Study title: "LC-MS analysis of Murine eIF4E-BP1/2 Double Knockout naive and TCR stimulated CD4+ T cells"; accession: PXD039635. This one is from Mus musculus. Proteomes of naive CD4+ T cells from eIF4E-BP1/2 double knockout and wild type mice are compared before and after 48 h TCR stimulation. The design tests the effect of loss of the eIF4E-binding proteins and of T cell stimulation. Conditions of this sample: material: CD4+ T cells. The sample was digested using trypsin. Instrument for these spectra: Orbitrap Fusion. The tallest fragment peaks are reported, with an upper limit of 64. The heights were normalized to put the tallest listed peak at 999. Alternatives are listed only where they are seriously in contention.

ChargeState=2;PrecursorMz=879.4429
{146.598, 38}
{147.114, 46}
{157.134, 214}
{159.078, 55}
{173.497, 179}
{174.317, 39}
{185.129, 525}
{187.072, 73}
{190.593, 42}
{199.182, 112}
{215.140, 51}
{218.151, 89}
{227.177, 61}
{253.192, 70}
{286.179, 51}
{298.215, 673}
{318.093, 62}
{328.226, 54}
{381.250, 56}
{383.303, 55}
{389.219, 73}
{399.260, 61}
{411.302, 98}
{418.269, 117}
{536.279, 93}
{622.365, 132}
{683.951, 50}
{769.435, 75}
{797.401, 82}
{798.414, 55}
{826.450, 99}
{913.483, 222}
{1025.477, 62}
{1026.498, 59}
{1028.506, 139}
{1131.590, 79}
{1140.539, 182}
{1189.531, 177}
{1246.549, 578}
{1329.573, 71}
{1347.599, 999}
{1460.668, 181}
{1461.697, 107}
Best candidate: AILITGC(+58.01)DSGFGFSLAK - 0.99
Modified residues: carboxymethylation on C7; Molecular formula: C79H124N18O25S; Calculated monoisotopic mass: 1756.8706 Da; Error: +0.4 ppm; Explained intensity: 72%; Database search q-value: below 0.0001; Organism: Mus musculus
Peak identities:
147.114 y(1)
157.134 a(2)
159.078 int(TG)
185.129 b(2)
199.182 int(IL-CO)
215.140 int(IT)
218.151 y(2)
227.177 int(IL)
298.215 b(3)
328.226 int(LIT)
383.303 a(4)
411.302 b(4)
418.269 y(4)
622.365 y(6)
769.435 y(7)
826.450 y(8)
913.483 y(9)
1028.506 y(10)
1189.531 y(11)
1246.549 y(12)
1347.599 y(13)